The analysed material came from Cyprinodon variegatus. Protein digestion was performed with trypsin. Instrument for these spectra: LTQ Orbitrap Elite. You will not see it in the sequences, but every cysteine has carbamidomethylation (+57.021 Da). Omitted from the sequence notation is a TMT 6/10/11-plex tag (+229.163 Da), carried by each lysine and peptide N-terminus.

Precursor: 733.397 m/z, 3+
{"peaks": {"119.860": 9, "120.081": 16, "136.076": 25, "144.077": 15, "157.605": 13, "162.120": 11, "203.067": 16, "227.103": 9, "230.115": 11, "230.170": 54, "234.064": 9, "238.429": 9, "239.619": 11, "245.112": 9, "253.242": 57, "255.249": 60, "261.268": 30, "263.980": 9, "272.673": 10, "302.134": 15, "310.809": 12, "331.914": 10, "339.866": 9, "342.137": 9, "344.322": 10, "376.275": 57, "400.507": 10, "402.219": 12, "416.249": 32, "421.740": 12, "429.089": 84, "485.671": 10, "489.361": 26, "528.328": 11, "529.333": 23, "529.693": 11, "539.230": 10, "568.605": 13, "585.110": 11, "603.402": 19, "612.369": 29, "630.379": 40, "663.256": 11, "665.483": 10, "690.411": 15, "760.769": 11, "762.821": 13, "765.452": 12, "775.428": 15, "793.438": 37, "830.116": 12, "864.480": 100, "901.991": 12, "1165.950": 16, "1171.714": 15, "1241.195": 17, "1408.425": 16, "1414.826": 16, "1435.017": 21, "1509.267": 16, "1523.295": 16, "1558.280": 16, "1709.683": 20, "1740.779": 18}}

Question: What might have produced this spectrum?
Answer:
- WITYAIASDSEENLK [99%]

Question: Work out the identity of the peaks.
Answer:
mz,ion
376.275,y1
489.361,y2
603.402,y3
416.249,b1
529.333,b2
630.379,b3
793.438,b4
864.480,b5
612.369,b3-H2O
775.428,b4-H2O
765.452,a4
136.076,immonium Y
230.170,whole tag

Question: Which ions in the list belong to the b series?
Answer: b1, b2, b3, b4 and b5.

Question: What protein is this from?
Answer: Apolipoprotein M (A0A3Q2EHY2), residues 76 to 90.